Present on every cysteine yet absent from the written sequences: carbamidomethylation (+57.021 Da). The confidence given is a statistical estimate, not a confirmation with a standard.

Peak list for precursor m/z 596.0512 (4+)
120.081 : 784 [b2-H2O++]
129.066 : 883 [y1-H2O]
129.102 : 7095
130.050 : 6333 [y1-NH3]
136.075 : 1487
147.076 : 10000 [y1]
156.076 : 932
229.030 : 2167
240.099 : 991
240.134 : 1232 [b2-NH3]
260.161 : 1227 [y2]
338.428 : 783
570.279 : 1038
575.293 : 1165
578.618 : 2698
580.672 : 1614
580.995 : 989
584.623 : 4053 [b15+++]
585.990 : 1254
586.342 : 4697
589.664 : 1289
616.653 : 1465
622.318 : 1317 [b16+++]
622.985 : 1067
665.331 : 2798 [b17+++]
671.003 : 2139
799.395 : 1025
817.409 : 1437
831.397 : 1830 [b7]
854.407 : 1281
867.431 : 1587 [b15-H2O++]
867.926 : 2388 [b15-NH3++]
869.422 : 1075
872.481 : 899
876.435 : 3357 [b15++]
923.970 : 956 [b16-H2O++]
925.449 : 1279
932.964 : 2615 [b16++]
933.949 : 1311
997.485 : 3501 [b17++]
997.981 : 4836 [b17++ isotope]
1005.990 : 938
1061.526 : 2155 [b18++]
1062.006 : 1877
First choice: KQTMQVDEHARPQTTLEQLQ, 90%
Modifications: none | Monoisotopic mass: 2380.1805 Da | Intensity explained: 54% | Backbone bonds with an ion: 6 of 19 | Species: Homo sapiens

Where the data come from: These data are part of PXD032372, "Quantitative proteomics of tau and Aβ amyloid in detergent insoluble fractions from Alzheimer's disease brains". Organism: Homo sapiens. The sample: material: frontal cortex; clinical group: Alzheimer's disease. Enzyme: Lys-N. MS2 spectra: HCD, acquired on Orbitrap Eclipse.